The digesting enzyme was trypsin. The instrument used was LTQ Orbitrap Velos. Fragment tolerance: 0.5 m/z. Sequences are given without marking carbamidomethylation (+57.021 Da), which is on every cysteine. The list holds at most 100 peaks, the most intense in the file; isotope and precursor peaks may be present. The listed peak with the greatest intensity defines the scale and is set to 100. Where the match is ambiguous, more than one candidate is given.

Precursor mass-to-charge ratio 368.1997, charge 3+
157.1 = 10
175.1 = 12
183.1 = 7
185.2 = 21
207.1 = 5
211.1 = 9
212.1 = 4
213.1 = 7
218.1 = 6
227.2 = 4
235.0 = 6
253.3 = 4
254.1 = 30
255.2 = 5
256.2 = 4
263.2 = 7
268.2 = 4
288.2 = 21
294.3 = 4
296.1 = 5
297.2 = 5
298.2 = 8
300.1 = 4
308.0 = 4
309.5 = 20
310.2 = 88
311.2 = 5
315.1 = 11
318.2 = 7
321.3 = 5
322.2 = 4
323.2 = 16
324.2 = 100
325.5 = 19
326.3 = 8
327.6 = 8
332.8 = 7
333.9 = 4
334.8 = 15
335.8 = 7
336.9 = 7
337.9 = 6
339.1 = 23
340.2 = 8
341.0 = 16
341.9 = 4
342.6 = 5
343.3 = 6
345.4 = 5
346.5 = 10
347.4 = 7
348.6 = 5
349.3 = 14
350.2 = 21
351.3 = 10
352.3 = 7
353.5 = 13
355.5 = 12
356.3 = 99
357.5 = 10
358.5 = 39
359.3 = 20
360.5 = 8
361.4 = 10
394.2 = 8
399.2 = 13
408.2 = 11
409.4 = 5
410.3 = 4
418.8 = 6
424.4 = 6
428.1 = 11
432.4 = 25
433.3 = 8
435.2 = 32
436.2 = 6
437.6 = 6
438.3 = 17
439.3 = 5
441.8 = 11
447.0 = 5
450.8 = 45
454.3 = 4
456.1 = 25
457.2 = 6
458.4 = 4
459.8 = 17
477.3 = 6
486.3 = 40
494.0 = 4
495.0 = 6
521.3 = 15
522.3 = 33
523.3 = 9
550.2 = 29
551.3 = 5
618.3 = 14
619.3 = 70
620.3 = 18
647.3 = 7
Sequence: IALASPDM[+15.9949]IR
Probability correct: 0.99
Modifications: oxidation on M8
Calculated mass: 1101.5852 Da
Error: -7.2 ppm
Matched intensity: 21%
Bonds covered: 7 of 9
Precursor neutral mass: 1101.577 Da
Explained peaks:
- 157.1: a2 or y1-H2O
- 175.1: y1
- 288.2: y2
- 298.2: b3
- 324.2: y5 2+
- 334.8: b7 2+
- 408.2: b8 2+
- 435.2: y3
- 436.2: y3 iso1
- 438.3: b5-H2O
- 439.3: b5-H2O iso1
- 459.8: y8 2+
- 550.2: y4
- 551.3: y4 iso1
- 647.3: y5